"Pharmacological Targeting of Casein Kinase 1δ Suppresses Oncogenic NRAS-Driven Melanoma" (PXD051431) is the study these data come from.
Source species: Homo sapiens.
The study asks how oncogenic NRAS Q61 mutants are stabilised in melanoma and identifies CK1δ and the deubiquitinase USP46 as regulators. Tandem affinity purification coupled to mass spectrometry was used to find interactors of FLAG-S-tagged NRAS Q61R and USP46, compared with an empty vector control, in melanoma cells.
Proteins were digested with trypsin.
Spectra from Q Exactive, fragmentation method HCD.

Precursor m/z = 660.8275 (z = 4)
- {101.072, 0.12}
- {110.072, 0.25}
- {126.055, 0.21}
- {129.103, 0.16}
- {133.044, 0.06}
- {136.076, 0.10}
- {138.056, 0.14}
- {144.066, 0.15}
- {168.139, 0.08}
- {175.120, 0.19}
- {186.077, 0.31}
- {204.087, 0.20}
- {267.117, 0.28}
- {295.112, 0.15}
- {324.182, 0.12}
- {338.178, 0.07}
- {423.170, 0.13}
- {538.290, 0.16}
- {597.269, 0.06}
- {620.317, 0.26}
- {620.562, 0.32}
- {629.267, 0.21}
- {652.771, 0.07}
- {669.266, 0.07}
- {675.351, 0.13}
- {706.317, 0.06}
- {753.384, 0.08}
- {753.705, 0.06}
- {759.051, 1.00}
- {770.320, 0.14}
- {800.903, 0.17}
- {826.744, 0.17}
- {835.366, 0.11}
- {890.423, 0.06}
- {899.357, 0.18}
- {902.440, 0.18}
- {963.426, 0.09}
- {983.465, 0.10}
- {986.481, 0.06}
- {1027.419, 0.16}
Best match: unassigned
Neutral mass: 2639.281 Da